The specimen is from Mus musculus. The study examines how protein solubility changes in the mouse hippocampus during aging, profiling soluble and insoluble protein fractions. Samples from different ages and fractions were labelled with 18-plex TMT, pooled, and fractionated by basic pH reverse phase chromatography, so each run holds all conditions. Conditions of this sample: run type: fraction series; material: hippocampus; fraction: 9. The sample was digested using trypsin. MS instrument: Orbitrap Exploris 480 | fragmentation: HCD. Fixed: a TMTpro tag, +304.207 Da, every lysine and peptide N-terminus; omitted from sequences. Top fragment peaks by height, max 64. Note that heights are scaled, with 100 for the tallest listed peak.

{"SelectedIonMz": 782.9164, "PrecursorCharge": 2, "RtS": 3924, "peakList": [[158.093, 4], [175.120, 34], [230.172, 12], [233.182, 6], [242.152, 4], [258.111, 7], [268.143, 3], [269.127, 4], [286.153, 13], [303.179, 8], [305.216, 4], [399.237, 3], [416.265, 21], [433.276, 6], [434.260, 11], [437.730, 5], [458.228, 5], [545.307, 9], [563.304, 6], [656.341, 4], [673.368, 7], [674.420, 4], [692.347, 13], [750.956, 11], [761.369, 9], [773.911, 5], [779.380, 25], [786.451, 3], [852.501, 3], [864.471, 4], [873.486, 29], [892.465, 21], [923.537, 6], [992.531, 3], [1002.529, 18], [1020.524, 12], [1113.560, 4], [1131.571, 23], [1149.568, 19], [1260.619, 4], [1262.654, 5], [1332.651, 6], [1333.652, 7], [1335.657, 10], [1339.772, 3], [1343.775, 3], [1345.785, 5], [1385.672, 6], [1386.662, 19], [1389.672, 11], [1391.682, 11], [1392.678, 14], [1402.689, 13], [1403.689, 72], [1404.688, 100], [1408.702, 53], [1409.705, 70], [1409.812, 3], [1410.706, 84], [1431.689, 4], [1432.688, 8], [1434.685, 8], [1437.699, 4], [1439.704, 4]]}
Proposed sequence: EEESIQEIQR
Confidence in the match: confident, 99%
Formula: C59[13C]7H110N16[15N]2O25
Theoretical neutral mass: 1563.8065 Da
Error: +7.5 ppm
Bonds covered: 9 of 9
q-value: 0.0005
Taxon: Mus musculus
Stretches of unproven order: none
Peak labels: 175.120 y1+, 303.179 y2+, 416.265 y3+, 545.307 y4+, 673.368 y5+, 786.451 y6+, 873.486 y7+, 1002.529 y8+, 1131.571 y9+, 434.260 b1+, 563.304 b2+, 692.347 b3+, 779.380 b4+, 892.465 b5+, 1020.524 b6+, 1149.568 b7+, 1262.654 b8+, 158.093 y1-NH3+, 286.153 y2-NH3+, 399.237 y3-NH3+, 656.341 y5-NH3+, 1113.560 y9-H2O+, 761.369 b4-H2O+, 864.471 a5+, 992.531 a6+, 773.911 precursor-H2O++, 458.228 internal-ESIQ, 305.216 tag ion